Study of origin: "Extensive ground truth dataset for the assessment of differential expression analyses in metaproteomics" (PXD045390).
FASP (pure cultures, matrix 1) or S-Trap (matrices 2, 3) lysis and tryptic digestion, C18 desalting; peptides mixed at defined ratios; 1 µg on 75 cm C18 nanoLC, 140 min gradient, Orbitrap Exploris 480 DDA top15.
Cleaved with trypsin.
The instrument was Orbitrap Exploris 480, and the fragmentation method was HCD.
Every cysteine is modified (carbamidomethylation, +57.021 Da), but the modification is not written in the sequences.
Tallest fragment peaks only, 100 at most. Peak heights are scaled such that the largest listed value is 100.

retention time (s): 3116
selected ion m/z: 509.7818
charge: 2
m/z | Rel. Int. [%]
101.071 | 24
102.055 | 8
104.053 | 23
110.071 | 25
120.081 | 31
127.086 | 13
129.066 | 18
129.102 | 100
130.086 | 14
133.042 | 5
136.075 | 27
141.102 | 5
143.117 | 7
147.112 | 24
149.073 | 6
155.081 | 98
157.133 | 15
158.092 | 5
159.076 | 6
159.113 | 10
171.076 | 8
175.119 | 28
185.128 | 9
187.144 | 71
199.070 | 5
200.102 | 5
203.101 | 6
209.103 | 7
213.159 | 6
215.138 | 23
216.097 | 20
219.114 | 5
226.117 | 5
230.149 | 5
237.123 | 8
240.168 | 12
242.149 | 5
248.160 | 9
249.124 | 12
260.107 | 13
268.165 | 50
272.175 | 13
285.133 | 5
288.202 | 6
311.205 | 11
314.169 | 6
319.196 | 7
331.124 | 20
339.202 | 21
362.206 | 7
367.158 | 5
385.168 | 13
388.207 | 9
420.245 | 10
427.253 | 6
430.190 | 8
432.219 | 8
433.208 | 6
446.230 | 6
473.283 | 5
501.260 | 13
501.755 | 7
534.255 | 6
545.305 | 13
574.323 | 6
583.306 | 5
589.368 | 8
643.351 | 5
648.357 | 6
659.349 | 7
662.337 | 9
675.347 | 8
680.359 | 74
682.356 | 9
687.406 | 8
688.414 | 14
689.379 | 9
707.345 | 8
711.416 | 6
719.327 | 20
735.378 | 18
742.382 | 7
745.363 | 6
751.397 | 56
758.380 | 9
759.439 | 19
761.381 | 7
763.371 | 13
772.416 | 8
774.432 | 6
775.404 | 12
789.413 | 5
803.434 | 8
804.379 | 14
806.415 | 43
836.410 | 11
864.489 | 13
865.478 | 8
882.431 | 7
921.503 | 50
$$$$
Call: PGIAPYTATK, probability 0.99
PTMs: none | Elemental formula: C47H75N11O14 | Monoisotopic mass: 1017.5495 Da | Precursor mass error: -0.4 ppm
Annotation:
| m/z | ion |
|---|---|
| 127.086 | a2 |
| 129.102 | y1-H2O |
| 130.086 | y1-NH3 |
| 136.075 | Y immonium |
| 147.112 | y1 |
| 155.081 | b2 |
| 230.149 | y2-H2O |
| 240.168 | a3 |
| 242.149 | internal GIA |
| 248.160 | y2 |
| 268.165 | b3 |
| 311.205 | a4 |
| 319.196 | y3 |
| 339.202 | b4 |
| 420.245 | y4 |
| 433.208 | internal APYT |
| 534.255 | internal PYTAT |
| 583.306 | y5 |
| 680.359 | y6 |
| 682.356 | b7-H2O |
| 751.397 | y7 |
| 864.489 | y8 |
| 921.503 | y9 |